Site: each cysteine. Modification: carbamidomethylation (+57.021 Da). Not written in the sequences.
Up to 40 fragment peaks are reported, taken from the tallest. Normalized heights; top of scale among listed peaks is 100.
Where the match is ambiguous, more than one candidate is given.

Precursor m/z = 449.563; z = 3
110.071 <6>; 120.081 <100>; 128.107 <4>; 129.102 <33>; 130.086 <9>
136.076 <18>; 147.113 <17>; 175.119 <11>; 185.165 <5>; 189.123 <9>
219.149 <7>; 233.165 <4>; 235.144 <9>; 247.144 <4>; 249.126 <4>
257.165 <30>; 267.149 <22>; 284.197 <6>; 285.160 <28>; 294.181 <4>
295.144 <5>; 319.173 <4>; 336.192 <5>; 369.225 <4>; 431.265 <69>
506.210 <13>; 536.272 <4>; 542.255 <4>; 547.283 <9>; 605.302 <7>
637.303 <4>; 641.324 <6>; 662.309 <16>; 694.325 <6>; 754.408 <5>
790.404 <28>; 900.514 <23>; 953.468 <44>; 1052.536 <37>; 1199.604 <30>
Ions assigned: y1+ +R = 175.119; y4+ +DKE = 547.283; y5+ +D = 662.309; y6+ +K = 790.404; y7+ +Y = 953.468; y8+ +V = 1052.536; y9+ +F = 1199.604; b2+ +FF = 295.144; a2+ = 267.149; int(FV-CO) = 219.149; int(FV) = 247.144; imm. F = 120.081; imm. Y = 136.076
Top hit: FFVYKDDKER [99%]
Mods: none
Formula: C63H91N15O18
Calculated monoisotopic mass: 1345.6667 Da
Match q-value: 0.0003
Precursor neutral mass: 1345.667 Da
Residues whose order the peaks leave open: D7-E9

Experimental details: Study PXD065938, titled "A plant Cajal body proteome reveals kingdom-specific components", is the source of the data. The specimen is from Nicotiana benthamiana. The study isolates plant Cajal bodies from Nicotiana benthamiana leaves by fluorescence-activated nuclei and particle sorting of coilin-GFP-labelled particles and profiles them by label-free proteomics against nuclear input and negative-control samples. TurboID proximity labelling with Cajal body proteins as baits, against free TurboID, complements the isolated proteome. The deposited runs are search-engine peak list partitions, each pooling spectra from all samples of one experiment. Sample details: material: leaf nuclear fractions and isolated Cajal bodies; extract: fluorescence-activated sorted nuclei and particles, crosslink reversed; method: label-free, Orbitrap Exploris 480, top20 HCD; pooled peak list. Proteolysis was carried out with trypsin. Fragments with a clear isotope pattern were recalculated as singly charged ions.